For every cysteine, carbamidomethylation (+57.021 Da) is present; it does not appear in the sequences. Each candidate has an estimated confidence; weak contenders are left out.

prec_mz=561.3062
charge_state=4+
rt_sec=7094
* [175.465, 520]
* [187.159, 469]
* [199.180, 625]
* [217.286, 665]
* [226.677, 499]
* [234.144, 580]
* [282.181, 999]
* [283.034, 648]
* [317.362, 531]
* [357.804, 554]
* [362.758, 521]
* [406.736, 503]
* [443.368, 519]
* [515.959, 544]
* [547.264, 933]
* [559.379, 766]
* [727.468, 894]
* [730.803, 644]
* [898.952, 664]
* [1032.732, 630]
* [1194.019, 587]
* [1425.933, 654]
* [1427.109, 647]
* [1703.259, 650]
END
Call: QIVFHFGHGSLEYPAILVSK (tentative, 60%)
Peak assignments: y2 = 234.144 | y5 = 559.379 | y7 = 727.468 | b16²⁺ = 898.952 | b10-NH3²⁺ = 547.264 | int PAI = 282.181

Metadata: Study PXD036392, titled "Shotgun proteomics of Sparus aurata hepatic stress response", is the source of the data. Sample from Sparus aurata. Liver proteins extracted in urea/thiourea/CHAPS, cleaned up, SP3 digestion with Trypsin/LysC; 500 ng peptides on nanoLC (50 cm C18 EASY-Spray) coupled to Q Exactive, positive-mode DDA top-10 HCD, label-free. The sample: material: liver; trial: overcrowding; time: 54 days. The peptides come from proteins digested with trypsin. Source instrument: Q Exactive.